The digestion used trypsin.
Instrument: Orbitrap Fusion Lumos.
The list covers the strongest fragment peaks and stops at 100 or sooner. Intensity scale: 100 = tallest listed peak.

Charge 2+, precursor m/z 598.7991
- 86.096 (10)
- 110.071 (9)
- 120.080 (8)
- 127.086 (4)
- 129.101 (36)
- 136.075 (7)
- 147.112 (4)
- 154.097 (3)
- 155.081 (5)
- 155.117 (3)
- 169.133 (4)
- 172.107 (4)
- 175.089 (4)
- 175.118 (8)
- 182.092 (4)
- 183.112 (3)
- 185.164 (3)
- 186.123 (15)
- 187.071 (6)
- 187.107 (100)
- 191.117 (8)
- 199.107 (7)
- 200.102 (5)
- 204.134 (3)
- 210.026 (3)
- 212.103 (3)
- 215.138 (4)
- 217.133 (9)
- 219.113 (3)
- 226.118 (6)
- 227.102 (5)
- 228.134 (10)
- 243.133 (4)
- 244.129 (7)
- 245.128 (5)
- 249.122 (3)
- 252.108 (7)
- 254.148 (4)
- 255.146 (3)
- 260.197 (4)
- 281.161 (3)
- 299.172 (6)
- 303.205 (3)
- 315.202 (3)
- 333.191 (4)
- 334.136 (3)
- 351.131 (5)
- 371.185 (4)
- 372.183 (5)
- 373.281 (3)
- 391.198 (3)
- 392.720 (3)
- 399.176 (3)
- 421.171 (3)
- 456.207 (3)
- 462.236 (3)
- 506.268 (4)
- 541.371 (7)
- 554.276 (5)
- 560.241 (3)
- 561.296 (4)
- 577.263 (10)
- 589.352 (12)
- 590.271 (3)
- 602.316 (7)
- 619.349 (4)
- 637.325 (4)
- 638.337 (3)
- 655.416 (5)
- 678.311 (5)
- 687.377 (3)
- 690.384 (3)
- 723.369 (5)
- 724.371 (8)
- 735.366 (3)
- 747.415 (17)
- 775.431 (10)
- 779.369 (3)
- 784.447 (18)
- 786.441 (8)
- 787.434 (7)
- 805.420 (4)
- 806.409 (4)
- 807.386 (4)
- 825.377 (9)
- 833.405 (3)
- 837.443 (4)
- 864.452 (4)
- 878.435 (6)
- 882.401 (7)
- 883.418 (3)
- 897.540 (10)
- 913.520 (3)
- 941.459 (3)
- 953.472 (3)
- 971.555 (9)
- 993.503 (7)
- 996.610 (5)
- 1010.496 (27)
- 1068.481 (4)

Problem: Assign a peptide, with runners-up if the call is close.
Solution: KDFADTFGKPA
Estimated confidence: 0.99
Not ruled out: none in contention

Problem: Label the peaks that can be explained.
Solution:
120.080  Imm-F
187.107  y2+
226.118  b2-H2O+
227.102  b2-NH3+
244.129  b2+
315.202  y3+
333.191  internal FGK
391.198  b3+
421.171  internal DTFG
462.236  b4+
554.276  b10++
560.241  b5-NH3+
577.263  b5+
678.311  b6+
735.366  y7+
806.409  y8+
825.377  b7+
882.401  b8+
953.472  y9+
1010.496  b9+

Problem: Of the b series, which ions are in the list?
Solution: b2, b3, b4, b5, b6, b7, b8, b9 and b10.

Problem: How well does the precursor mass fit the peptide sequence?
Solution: That is an error of -3.1 ppm, since the calculated m/z is 598.8009.